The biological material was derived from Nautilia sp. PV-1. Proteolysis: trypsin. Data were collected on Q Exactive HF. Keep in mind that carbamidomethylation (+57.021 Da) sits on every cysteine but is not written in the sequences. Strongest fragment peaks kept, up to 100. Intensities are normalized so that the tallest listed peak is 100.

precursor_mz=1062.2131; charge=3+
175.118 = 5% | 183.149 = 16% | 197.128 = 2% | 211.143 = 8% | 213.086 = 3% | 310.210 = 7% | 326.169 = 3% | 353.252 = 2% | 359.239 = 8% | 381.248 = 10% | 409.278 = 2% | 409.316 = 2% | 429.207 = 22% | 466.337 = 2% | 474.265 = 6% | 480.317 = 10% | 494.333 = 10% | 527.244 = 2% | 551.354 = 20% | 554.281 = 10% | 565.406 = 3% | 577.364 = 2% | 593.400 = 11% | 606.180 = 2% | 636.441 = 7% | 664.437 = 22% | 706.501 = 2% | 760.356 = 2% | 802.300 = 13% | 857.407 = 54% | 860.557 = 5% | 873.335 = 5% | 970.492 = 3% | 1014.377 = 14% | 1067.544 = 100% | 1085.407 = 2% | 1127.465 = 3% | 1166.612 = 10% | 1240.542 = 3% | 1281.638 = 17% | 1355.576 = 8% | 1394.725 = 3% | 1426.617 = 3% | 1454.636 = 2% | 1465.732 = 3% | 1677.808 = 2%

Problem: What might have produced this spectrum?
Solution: LGLPIVAPVDTNCDPDLIDVPIPGNDDAIR [high]

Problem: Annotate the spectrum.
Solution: 175.12 (y1), 359.24 (y3), 474.27 (y4), 760.36 (y7), 857.41 (y8), 429.21 (y8²⁺), 970.49 (y9), 1067.54 (y10), 1166.61 (y11), 1281.64 (y12), 1394.73 (y13), 381.25 (b4), 494.33 (b5), 593.40 (b6), 664.44 (b7), 860.56 (b9), 1465.73 (b14), 1677.81 (b16), 353.25 (a4), 466.34 (a5), 565.41 (a6), 636.44 (a7), 183.15 (int LP-CO), 197.13 (int PV), 211.14 (int LP), 213.09 (int DP), 310.21 (int PIV), 326.17 (int PDL), 527.24 (int PVDTN), 554.28 (int PDLID), 577.36 (int PIVAPV)